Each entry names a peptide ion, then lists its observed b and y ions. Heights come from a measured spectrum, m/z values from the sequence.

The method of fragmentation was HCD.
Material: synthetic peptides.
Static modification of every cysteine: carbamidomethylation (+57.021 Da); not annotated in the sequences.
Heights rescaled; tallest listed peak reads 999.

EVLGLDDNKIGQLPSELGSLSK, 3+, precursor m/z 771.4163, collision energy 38
* 147.113 | 223 <y1>
* 229.118 | 794 <b2>
* 234.145 | 327 <y2>
* 342.202 | 50 <b3>
* 347.229 | 124 <y3>
* 399.224 | 208 <b4>
* 434.261 | 155 <y4>
* 459.251 | 189 <y9²⁺>
* 491.282 | 414 <y5>
* 604.366 | 326 <y6>
* 733.409 | 159 <y7>
* 820.441 | 216 <y8>
* 917.494 | 999 <y9>
* 957.513 | 84 <y18²⁺>
* 984.500 | 55 <b9>
* 986.023 | 34 <y19²⁺>
* 1030.578 | 141 <y10>
* 1215.658 | 261 <y12>
* 1328.742 | 110 <y13>

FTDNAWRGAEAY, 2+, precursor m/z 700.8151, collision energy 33
* 182.081 | 999 <y1>
* 249.123 | 255 <b2>
* 253.118 | 313 <y2>
* 364.150 | 78 <b3>
* 478.193 | 44 <b4>
* 510.238 | 25 <b9²⁺>
* 519.244 | 329 <y9²⁺>
* 549.230 | 112 <b5>
* 574.760 | 35 <b10²⁺>
* 666.321 | 266 <y6>
* 852.400 | 613 <y7>
* 891.411 | 117 <b7>
* 923.437 | 322 <y8>
* 948.432 | 52 <b8>
* 1019.469 | 163 <b9>
* 1037.480 | 403 <y9>
* 1148.512 | 361 <b10>
* 1152.507 | 537 <y10>
* 1219.549 | 101 <b11>
* 1253.555 | 153 <y11>

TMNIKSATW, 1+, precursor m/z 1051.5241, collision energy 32
* 205.097 | 131 <y1>
* 233.095 | 302 <b2>
* 347.138 | 999 <b3>
* 460.222 | 344 <b4>
* 588.317 | 72 <b5>
* 592.309 | 400 <y5>
* 675.349 | 283 <b6>
* 705.393 | 83 <y6>
* 746.387 | 263 <b7>
* 819.436 | 94 <y7>
* 847.434 | 183 <b8>

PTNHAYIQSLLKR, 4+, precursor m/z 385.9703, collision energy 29
* 152.111 | 3 <y2²⁺>
* 175.119 | 303 <y1>
* 199.108 | 37 <b2>
* 208.653 | 103 <y3²⁺>
* 225.608 | 575 <b4²⁺>
* 261.127 | 216 <b5²⁺>
* 265.195 | 66 <y4²⁺>
* 303.214 | 417 <y2>
* 308.711 | 97 <y5²⁺>
* 313.151 | 90 <b3>
* 340.878 | 15 <y8³⁺>
* 342.659 | 193 <b6²⁺>
* 364.557 | 28 <y9³⁺>
* 372.740 | 162 <y6²⁺>
* 399.201 | 165 <b7²⁺>
* 410.244 | 205 <y10³⁺>
* 416.298 | 999 <y3>
* 429.282 | 364 <y7²⁺>
* 448.258 | 149 <y11³⁺>
* 450.210 | 293 <b4>
* 463.230 | 204 <b8²⁺>
* 481.940 | 558 <y12³⁺>
* 506.746 | 117 <b9²⁺>
* 510.814 | 408 <y8²⁺>
* 521.247 | 98 <b5>
* 529.382 | 213 <y4>
* 546.332 | 235 <y9²⁺>
* 614.862 | 91 <y10²⁺>
* 616.414 | 491 <y5>
* 684.310 | 123 <b6>
* 744.473 | 288 <y6>
* 797.394 | 76 <b7>
* 857.557 | 53 <y7>
* 925.453 | 13 <b8>
* 1012.485 | 9 <b9>
* 1020.620 | 9 <y8>

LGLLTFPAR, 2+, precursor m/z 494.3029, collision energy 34
* 171.113 | 281 <b2>
* 175.119 | 214 <y1>
* 284.197 | 361 <b3>
* 343.209 | 226 <y3>
* 490.277 | 335 <y4>
* 591.325 | 999 <y5>
* 704.409 | 612 <y6>
* 817.493 | 70 <y7>
* 874.515 | 250 <y8>

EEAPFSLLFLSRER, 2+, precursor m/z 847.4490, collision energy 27
* 175.119 | 178 <y1>
* 259.092 | 40 <b2>
* 304.162 | 15 <y2>
* 330.130 | 18 <b3>
* 460.263 | 13 <y3>
* 547.295 | 16 <y4>
* 560.827 | 20 <y9²⁺>
* 660.379 | 19 <y5>
* 682.888 | 340 <y11²⁺>
* 718.406 | 999 <y12²⁺>
* 774.367 | 42 <b7>
* 782.928 | 416 <y13²⁺>
* 807.447 | 43 <y6>
* 887.451 | 15 <b8>
* 920.531 | 45 <y7>
* 1033.615 | 14 <y8>
* 1519.779 | 123 <b13>